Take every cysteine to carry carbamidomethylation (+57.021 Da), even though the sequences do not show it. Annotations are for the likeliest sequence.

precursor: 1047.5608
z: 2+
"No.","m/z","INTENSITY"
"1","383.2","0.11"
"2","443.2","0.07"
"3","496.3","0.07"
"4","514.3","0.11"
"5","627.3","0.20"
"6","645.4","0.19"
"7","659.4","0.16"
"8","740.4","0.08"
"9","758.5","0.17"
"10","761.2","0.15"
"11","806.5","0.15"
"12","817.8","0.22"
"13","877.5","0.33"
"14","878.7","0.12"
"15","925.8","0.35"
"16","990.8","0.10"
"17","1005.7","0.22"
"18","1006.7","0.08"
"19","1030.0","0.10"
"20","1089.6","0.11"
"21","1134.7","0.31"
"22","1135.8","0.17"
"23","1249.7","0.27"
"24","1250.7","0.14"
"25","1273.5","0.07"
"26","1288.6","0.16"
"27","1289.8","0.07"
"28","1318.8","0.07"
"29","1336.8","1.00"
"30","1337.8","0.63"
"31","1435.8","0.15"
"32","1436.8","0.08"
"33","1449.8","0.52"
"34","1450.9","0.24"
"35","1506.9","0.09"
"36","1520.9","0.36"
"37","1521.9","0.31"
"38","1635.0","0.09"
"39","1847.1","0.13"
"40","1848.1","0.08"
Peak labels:
y6: 659.4
y7: 806.5
y8: 877.5
y9: 1005.7
y10: 1134.7
y11: 1249.7
y12: 1336.8
y13: 1449.8
y14: 1520.9
y14++: 761.2
y15++: 817.8
y17++: 925.8
b6: 645.4
b7: 758.5
b10: 1089.6
b12: 1288.6
b13: 1435.8
b14: 1506.9
b15: 1635.0
b17: 1847.1
y12-H2O: 1318.8
b4-H2O: 443.2
b6-H2O: 627.3
b7-H2O: 740.4
y8 M+1: 878.7
y9 M+1: 1006.7
y10 M+1: 1135.8
y11 M+1: 1250.7
b12 M+1: 1289.8
y12 M+1: 1337.8
b13 M+1: 1436.8
y13 M+1: 1450.9
y14 M+1: 1521.9
b17 M+1: 1848.1
Best match: MLSEIAISDEKAFAQLVTK 99%
PTMs: none | Calculated monoisotopic mass: 2093.1078 Da | Precursor error: -0.4 ppm | Explained intensity: 93% | Bonds covered: 14 of 18 | Protein: Large ribosomal subunit protein bL20 (rplT, A6QHL2) | Protein's organism: Staphylococcus aureus | Measured neutral mass: 2093.107 Da

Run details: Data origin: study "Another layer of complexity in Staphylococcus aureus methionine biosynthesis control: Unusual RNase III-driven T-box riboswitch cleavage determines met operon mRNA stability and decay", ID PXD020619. The sample was prepared from Staphylococcus aureus subsp. aureus str. Newman. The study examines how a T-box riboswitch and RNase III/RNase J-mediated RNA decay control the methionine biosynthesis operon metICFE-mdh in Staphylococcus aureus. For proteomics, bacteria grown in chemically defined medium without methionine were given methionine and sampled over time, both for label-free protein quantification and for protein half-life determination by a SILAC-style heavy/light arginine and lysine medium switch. Conditions of this sample: strain: Newman; material: cells; medium: chemically defined medium without methionine; treatment: methionine addition after methionine deprivation; dose: 10 mM methionine. Digestion enzyme: trypsin. Fragment tolerance: 0.5 m/z.